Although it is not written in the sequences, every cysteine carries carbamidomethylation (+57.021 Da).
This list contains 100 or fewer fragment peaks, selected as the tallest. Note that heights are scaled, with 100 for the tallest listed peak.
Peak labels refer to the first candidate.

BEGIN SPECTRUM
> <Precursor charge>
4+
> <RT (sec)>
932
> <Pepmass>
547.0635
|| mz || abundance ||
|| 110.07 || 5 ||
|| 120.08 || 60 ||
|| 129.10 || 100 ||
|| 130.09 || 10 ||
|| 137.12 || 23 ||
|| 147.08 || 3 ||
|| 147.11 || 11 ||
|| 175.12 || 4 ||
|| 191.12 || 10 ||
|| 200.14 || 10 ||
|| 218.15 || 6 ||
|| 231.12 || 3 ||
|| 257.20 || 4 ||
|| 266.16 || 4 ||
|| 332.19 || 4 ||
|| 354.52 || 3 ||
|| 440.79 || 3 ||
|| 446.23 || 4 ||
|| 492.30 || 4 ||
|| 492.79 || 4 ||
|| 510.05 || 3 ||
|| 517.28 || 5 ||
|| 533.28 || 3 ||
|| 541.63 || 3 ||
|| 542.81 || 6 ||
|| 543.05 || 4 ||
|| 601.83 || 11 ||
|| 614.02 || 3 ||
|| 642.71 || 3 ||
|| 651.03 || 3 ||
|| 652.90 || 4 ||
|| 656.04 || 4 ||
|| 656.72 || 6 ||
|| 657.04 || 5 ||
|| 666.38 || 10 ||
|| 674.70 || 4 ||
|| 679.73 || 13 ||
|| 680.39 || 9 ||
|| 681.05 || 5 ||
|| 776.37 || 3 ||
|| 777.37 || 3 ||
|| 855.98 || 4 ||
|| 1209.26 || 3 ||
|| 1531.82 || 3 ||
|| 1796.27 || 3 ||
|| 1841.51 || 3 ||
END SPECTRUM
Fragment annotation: 110.07 [immonium H], 120.08 [immonium F], 129.10 [y1-H2O], 130.09 [y1-NH3], 147.11 [y1], 191.12 [a2], 200.14 [y2-H2O], 218.15 [y2], 332.19 [y3], 446.23 [y4], 492.30 [b8^2], 517.28 [y5], 542.81 [parent-NH3^4], 543.05 [parent-NH3^4 isotope], 601.83 [y11^2], 656.72 [b17^3], 680.39 [b18^3], 776.37 [y7], 855.98 [y15^2]
Proposed peptide: FAKKHN[+0.9840]KKGLKKMQANNAK
Conf.: medium, 70%
Next best: FAKKHNKKGLKKMQ[+0.9840]ANNAK (very low, 15%)
The site of the modification is ambiguous.
Protein: Large ribosomal subunit protein eL29 (RPL29, P47914) | Protein positions: 45-63 | Taxon: Homo sapiens

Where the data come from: The origin of the sample is Homo sapiens. Experimental condition: material: cell lysate; method: SILAC, Q Exactive; silac pair: MCF-10A vs MCF-7. enzyme=trypsin. How were the ions fragmented? By HCD.